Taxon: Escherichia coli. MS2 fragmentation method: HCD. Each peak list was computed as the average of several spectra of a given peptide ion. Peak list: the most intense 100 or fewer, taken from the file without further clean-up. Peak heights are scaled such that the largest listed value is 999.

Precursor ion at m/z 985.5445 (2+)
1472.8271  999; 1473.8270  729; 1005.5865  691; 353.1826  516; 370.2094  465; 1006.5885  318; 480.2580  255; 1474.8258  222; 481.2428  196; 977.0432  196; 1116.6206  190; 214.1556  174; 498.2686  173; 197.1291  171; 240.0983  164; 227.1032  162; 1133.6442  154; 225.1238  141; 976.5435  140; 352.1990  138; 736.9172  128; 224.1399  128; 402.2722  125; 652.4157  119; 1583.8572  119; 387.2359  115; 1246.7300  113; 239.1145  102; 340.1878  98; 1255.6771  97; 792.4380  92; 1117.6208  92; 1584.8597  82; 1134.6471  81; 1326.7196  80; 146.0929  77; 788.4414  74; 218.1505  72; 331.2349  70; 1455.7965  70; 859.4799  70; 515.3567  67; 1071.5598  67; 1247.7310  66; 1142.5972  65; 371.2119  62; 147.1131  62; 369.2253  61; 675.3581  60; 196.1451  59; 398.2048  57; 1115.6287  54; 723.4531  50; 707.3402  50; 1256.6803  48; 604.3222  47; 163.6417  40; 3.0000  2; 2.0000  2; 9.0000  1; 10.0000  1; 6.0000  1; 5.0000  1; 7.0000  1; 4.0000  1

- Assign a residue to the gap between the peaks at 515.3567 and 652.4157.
  The spacing comes out at 137.0590. That corresponds to histidine (H), residue mass 137.0589.

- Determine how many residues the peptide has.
  Number of residues: 18.

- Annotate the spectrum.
  y1 +K 147.1131; y2 +A 218.1505; y3 +L 331.2349; y4 +A 402.2722; y5 +L 515.3567; y6 +H 652.4157; y7 +A 723.4531; y10 +PNA 1005.5865; y11 +Q 1133.6442; y12 +I 1246.7300; y14 +PE 1472.8271; y14(2+) 736.9172; b3 +QLQ 370.2094; b4 +Q 498.2686; y11-17 1116.6206; y14-17 1455.7965; y15-17 1583.8572; y15-17(2+) 792.4380; b2-18 224.1399; b2-17 225.1238; b3-18 352.1990; b3-17 353.1826; b4-18 480.2580; b4-17 481.2428; b6-17 707.3402; a2 214.1556; prec-18(2+) 976.5435; internal PE 227.1032; internal PEI 340.1878; internal PNAAHL 604.3222; b3 13C 371.2119; prec-18(2+) 13C 977.0432; y10 13C 1006.5885; y11-17 13C 1117.6208; y11 13C 1134.6471; y12 13C 1247.7310; y14 13C 1473.8270; y14 13C2 1474.8258; y15-17 13C 1584.8597

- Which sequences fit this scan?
  QLQQPEIQPNAAHLALAK
Match probability: 99%